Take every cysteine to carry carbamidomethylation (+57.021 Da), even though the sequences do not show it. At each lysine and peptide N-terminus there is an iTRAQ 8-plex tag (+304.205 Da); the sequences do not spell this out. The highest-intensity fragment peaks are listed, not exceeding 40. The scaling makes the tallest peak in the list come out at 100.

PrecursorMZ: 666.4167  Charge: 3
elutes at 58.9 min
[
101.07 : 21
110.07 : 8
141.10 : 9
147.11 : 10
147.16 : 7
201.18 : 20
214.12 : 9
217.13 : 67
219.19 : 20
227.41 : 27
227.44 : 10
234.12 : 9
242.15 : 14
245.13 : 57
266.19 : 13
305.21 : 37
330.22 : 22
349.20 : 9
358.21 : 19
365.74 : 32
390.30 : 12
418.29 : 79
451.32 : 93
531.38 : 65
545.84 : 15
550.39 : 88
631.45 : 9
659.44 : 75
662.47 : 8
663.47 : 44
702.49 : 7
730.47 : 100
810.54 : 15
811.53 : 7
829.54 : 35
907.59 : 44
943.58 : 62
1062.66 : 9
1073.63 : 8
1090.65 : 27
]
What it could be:
* ILQAVNFPFLVK | 99%
Modifications: only the fixed ones
Chemical formula: C83[13C]14H157N21[15N]2O21
Calculated monoisotopic mass: 1996.2335 Da
Error: -2.6 ppm
Bonds covered: 11 of 11
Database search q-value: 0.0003
Order not shown by the fragments: none
Explained peaks: y1+ 451.32, y2+ 550.39, y3+ 663.47, y4+ 810.54, y5+ 907.59, b1+ 418.29, b2+ 531.38, b3+ 659.44, b4+ 730.47, b5+ 829.54, b6+ 943.58, b7+ 1090.65, b5-H2O+ 811.53, b7-NH3+ 1073.63, a1+ 390.30, a7+ 1062.66, int. VN 214.12, int. FP-CO 217.13, int. LQ 242.15, int. FP 245.13, int. PFL 358.21, immonium Q 101.07, whole tag 305.21

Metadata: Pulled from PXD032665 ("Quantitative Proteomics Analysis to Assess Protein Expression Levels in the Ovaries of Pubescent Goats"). Species sampled: Capra hircus. Proteins were subjected to digestion with trypsin. Acquired on Q Exactive HF.